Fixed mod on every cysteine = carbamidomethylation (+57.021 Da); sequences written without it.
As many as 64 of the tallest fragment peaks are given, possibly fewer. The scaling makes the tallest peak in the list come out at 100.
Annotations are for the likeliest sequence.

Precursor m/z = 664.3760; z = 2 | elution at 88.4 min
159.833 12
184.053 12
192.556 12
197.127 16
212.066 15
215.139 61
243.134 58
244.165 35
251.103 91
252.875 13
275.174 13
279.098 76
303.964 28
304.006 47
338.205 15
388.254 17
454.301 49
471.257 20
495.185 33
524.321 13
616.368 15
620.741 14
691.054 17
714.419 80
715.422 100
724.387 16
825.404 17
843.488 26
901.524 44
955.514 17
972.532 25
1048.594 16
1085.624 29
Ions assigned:
215.14  a2+
243.13  b2+
275.17  y2+
338.21  b3-H2O+
388.25  y3+
616.37  y5+
843.49  y7+
955.51  y8-NH3+
972.53  y8+
1085.62  y9+
Rank 1: ELLENLDLLQK
Conf.: high
Other contenders: none in contention
Theoretical neutral mass: 1326.7395 Da | Residues the ladder does not order: E1-L2, N5-L6, D7-L8, Q10-K11

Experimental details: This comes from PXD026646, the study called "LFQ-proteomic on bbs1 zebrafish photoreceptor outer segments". Sample origin: Danio rerio. Sample conditions: material: photoreceptor outer segments (retina); genotype: bbs1 knockout; time: adult, 5 months; extract: sucrose gradient enriched outer segments. Digested with trypsin. The mass spectrometer used was Q Exactive HF, with HCD as the fragmentation method.